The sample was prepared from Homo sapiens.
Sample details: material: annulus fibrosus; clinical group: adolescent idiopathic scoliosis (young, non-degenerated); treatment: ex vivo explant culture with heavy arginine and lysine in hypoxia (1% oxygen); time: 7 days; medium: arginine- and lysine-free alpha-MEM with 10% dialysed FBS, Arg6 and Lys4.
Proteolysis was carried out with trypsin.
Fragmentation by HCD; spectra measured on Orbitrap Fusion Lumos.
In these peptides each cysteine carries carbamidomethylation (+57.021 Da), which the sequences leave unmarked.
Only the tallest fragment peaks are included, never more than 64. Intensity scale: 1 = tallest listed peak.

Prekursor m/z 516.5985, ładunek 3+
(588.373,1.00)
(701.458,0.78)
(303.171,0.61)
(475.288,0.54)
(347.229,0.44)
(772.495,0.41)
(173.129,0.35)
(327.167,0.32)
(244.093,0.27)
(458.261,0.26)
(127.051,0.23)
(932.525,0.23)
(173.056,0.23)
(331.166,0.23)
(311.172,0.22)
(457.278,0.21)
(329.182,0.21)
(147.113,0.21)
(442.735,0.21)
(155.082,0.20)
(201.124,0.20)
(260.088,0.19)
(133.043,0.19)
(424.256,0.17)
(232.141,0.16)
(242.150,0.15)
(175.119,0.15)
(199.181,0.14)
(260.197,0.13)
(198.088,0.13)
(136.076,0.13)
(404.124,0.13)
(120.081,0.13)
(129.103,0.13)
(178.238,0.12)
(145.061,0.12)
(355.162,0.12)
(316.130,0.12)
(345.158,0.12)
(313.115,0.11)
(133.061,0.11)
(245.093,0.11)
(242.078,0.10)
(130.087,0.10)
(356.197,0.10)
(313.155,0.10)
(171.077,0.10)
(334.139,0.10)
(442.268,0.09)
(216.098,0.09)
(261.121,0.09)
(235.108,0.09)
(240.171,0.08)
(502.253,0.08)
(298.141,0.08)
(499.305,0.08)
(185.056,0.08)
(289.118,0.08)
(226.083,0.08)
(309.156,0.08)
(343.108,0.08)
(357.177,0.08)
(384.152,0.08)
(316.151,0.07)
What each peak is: 129.103 y1-H2O, 130.087 y1-NH3, 133.043 C(cam) immonium, 145.061 a2, 147.113 y1, 173.056 b2, 173.129 int(SI-CO), 198.088 int(QS-H2O), 201.124 int(SI), 216.098 int(QS), 242.078 b3-H2O, 242.150 int(IQ), 244.093 int(DQ), 260.088 b3, 260.197 y2, 298.141 int(DSI-H2O), 311.172 int(IQS-H2O), 316.151 int(DSI), 329.182 int(IQS), 345.158 int(CAL), 347.229 y3, 355.162 b4-H2O, 357.177 int(IDQ), 404.124 int(DQC), 442.268 int(LIQS), 457.278 y4-H2O, 458.261 y4-NH3, 475.288 y4, 588.373 y5, 701.458 y6, 772.495 y7, 932.525 y8
Leading candidate: GDSIDQCALIQSIK, probability 99%
PTMs: only the fixed ones
Theoretical neutral mass: 1546.7661 Da
Mass error: +4.9 ppm
Backbone bonds with an ion: 10 of 13
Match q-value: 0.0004
From protein: Collagen alpha-3(VI) chain (COL6A3, P12111)
Position in protein: 2371-2384
Measured neutral mass: 1546.774 Da
Order not fixed by the main ion series: G1-D2, I4-Q6